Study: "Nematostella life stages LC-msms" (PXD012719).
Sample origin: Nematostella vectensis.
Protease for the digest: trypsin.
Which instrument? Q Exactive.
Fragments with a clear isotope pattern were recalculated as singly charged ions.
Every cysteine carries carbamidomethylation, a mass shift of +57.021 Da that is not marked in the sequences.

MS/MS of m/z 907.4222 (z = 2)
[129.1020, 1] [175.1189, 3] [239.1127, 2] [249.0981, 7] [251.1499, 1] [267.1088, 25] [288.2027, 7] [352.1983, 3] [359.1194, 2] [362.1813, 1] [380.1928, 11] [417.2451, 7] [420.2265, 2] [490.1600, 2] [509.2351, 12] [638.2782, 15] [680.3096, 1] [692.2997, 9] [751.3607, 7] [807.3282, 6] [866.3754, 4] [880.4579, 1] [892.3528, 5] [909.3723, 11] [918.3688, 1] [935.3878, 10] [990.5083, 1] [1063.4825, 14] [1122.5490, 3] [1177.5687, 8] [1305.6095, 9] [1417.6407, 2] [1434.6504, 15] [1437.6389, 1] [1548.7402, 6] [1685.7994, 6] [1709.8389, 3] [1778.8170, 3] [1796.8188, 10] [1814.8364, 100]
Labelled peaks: 175.1189 -> y1 +R; 288.2027 -> y2 +L; 417.2451 -> y3 +E; 692.2997 -> y5 +CD; 807.3282 -> y6 +D; 935.3878 -> y7 +Q; 1063.4825 -> y8 +K; 1305.6095 -> y10 +EL; 1434.6504 -> y11 +E; 267.1088 -> b2 +(ac)-SH; 380.1928 -> b3 +L; 509.2351 -> b4 +E; 638.2782 -> b5 +E; 751.3607 -> b6 +L; 1122.5490 -> b9 +KQD; 918.3688 -> y7-NH3; 249.0981 -> b2-H2O; 362.1813 -> b3-H2O; 239.1127 -> a2; 352.1983 -> a3; 251.1499 -> int. HL
Best candidate: (ac)-SHLEELKQDCDELR, 0.99
Modifications: acetylation on the N-terminus; Chemical formula: C74H120N22O29S; Monoisotopic mass: 1812.8312 Da; Error: -0.8 ppm; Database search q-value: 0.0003; From protein: Calcyclin-binding protein (NEMVEDRAFT_v1g166897, A7S627); Residues: 2-15; Taxon: Nematostella vectensis; Neutral mass: 1812.830 Da